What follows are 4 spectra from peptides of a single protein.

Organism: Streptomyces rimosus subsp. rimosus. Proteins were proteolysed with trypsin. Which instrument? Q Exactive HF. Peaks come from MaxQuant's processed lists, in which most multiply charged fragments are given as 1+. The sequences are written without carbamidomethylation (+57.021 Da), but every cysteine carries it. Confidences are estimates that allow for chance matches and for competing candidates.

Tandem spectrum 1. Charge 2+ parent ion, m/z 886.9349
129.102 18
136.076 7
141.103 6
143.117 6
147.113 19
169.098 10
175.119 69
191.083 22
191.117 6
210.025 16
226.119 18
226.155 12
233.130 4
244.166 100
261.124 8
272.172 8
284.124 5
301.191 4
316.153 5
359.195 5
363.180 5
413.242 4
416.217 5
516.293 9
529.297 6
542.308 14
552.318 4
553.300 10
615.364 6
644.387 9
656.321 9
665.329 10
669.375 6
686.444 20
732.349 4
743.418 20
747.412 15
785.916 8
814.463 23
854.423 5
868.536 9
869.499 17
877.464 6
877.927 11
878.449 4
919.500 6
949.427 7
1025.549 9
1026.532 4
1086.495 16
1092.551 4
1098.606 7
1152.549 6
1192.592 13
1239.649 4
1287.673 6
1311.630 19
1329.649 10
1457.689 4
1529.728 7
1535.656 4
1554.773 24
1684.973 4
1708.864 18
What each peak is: 147.113: y1+ | 244.166: y2+ | 359.195: y3+ | 529.297: y5+ | 919.500: y9+ | 1192.592: y12+ | 1329.649: y13+ | 665.329: y13++ | 1457.689: y14+ | 1554.773: y15+ | 1529.728: b15+ | 129.102: y1-H2O+ | 226.155: y2-H2O+ | 1311.630: y13-H2O+ | 656.321: y13-H2O++ | 191.117: a2+ | 877.927: precursor-H2O++ | 363.180: PQH internal | 136.076: Y immonium
Rank 1: AFPQHTGDGYVAGLDPK [0.99]

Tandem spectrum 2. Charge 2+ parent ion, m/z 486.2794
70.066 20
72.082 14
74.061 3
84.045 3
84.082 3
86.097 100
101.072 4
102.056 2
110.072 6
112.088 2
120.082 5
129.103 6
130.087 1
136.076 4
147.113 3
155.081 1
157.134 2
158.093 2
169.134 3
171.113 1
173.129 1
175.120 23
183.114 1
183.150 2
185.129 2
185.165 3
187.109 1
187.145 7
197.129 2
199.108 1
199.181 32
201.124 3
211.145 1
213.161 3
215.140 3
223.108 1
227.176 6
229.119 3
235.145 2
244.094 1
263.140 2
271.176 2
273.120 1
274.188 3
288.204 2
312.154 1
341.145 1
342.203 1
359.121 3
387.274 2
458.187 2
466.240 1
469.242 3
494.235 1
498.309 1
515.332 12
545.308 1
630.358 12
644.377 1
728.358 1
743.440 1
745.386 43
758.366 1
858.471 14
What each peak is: 175.120: y1+ | 288.204: y2+ | 387.274: y3+ | 515.332: y4+ | 630.358: y5+ | 745.386: y6+ | 858.471: y7+ | 227.176: b2+ | 342.203: b3+ | 158.093: y1-NH3+ | 271.176: y2-NH3+ | 498.309: y4-NH3+ | 728.358: y6-NH3+ | 199.181: a2+ | 185.165: VL-CO internal | 201.124: LD-CO internal | 213.161: VL internal | 229.119: LD internal | 244.094: DQ internal | 359.121: DDQ internal | 458.187: DDQV internal | 72.082: V immonium | 84.045: Q-NH3 immonium | 86.097: L/I immonium | 101.072: Q immonium | 112.088: R-NH3 immonium
Rank 1: LLDDQVLR [0.99]

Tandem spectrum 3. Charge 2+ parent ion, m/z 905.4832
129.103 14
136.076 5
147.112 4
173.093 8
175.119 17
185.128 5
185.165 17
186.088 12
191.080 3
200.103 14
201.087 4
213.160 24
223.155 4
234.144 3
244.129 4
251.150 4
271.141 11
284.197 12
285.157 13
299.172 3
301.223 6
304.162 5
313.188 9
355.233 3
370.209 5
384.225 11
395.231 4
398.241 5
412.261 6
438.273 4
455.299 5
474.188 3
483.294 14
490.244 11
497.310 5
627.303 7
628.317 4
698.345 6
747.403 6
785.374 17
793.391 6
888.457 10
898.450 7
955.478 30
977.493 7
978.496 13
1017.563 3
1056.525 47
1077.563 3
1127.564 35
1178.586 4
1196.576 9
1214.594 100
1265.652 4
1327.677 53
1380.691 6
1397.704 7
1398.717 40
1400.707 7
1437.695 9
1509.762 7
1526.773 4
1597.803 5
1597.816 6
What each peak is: 175.119: y1+ | 304.162: y2+ | 490.244: y3+ | 627.303: y4+ | 698.345: y5+ | 785.374: y6+ | 898.450: y7+ | 955.478: y8+ | 1056.525: y9+ | 1127.564: y10+ | 1214.594: y11+ | 1327.677: y12+ | 1398.717: y13+ | 1526.773: y14+ | 1597.803: y15+ | 213.160: b2+ | 284.197: b3+ | 412.261: b4+ | 483.294: b5+ | 1196.576: y11-H2O+ | 1380.691: y13-H2O+ | 1509.762: y14-NH3+ | 395.231: b4-NH3+ | 185.165: a2+ | 455.299: a5+ | 173.093: AT internal | 185.128: LA internal | 200.103: AQ internal | 271.141: AQA internal | 313.188: LAQ internal | 384.225: LAQA internal
Rank 1: VLAQALSATGLSAHWER [0.99]

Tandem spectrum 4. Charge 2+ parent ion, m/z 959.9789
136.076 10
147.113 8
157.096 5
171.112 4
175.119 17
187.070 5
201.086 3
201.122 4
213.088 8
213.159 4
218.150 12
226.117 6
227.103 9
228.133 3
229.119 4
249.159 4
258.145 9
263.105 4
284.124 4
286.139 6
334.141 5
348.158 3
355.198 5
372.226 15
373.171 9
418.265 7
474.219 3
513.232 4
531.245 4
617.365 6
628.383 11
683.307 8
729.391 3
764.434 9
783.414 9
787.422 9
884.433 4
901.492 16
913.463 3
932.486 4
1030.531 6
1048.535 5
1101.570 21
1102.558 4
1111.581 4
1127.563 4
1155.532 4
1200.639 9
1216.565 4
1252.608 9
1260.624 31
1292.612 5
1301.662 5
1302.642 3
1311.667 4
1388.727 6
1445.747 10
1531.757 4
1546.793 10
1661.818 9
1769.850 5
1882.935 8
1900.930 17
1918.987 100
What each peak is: 147.113: y1+ | 218.150: y2+ | 418.265: y4+ | 617.365: y6+ | 764.434: y7+ | 901.492: y8+ | 1030.531: y9+ | 1101.570: y10+ | 1200.639: y11+ | 1388.727: y13+ | 1445.747: y14+ | 1546.793: y15+ | 1661.818: y16+ | 258.145: b3+ | 373.171: b4+ | 474.219: b5+ | 531.245: b6+ | 1155.532: b12+ | 201.122: y2-NH3+ | 513.232: b6-H2O+ | 286.139: GLD internal
Rank 1: SGLDTGSTVAEHFAQSIAK [0.99]

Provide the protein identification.
Uncharacterized protein (SRIMR7_21590, A0ABY3Z8G9).

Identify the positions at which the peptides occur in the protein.
VLAQALSATGLSAHWER (40-56), AFPQHTGDGYVAGLDPK (58-74), LLDDQVLR (130-137), SGLDTGSTVAEHFAQSIAK (165-183).

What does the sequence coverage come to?
They cover 23% of the protein, 61 of its 260 residues.